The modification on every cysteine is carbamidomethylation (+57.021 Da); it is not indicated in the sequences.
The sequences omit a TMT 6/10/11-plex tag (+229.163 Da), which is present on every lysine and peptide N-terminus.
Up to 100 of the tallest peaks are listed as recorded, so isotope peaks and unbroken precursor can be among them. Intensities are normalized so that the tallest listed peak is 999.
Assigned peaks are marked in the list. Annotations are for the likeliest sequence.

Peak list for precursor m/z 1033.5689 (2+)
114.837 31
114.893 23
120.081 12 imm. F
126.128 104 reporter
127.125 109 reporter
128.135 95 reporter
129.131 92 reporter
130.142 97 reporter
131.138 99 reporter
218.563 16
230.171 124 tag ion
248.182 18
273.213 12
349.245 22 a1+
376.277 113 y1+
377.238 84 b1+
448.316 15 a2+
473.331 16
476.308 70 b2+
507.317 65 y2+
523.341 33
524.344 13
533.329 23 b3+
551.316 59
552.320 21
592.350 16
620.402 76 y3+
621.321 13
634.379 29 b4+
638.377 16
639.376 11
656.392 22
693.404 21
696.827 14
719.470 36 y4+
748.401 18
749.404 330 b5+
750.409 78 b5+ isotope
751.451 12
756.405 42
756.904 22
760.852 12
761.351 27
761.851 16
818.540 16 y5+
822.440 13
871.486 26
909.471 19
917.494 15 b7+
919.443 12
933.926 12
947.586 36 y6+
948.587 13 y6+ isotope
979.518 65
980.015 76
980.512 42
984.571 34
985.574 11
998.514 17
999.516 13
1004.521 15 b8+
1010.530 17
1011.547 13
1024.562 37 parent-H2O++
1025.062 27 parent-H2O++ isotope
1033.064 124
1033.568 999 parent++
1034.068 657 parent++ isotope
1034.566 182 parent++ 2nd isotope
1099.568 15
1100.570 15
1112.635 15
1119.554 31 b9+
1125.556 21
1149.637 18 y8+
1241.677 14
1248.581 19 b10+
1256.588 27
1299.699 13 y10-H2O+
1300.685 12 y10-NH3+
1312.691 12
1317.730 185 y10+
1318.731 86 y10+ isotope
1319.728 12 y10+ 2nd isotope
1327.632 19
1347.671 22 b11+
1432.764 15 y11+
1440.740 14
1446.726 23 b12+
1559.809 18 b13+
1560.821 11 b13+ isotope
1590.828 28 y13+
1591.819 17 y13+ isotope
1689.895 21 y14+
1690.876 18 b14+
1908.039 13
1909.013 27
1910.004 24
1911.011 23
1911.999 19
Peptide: FVGTDPASDEVVLMK
Match confidence: firm, 99%
Runners-up: nothing close
Modifications: only the fixed ones
Error: +3.0 ppm
Backbone bonds with an ion: 13 of 14
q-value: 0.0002
From protein: Golgi brefeldin A resistant guanine nucleotide exchange factor 1 (Gbf1, F1M8X9)
Organism: Rattus norvegicus

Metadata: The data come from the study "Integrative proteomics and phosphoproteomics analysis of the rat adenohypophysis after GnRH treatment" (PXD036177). Sample origin: Rattus norvegicus. Conditions of this sample: material: adenohypophysis; multiplexed conditions: negative control and GnRH (gonadorelin) treated. Protease used: trypsin. Spectra were recorded on Q Exactive HF using HCD fragmentation.